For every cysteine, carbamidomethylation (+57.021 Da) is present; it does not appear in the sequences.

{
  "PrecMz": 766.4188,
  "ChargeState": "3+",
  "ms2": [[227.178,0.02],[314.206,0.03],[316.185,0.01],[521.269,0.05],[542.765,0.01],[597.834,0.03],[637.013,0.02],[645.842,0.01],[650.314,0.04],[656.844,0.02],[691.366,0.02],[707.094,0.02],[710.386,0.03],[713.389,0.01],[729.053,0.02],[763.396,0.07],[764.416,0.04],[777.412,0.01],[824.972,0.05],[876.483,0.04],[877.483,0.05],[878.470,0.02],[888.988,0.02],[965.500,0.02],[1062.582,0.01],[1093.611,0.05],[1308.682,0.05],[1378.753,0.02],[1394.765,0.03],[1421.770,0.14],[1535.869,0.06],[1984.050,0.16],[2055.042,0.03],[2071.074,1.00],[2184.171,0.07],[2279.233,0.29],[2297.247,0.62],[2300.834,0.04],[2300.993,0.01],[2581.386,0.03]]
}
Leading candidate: LLSGAGEHLK[hydroxyisobutyryl]TDLLLEPYNK (about even, 40%)
Neutral mass: 2296.235 Da
Assignments: 227.178 b(2); 314.206 b(3); 316.185 K[hydroxyisobutyryl]T internal; 521.269 y(4); 645.842 b(12)-H2O²⁺; 650.314 y(5); 710.386 y(11)²⁺; 763.396 y(6); 876.483 y(7); 878.470 b(9); 888.988 b(16)²⁺; 1308.682 b(12); 1421.770 b(13); 1984.050 y(17); 2071.074 y(18); 2184.171 y(19); 2297.247 precursor

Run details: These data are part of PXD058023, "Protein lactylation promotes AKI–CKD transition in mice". The origin of the sample is Mus musculus. Conditions of this sample: material: kidney. Protein digestion was performed with trypsin. Instrument | timsTOF Pro. Charge deconvolution was applied to those fragments whose charge was readable.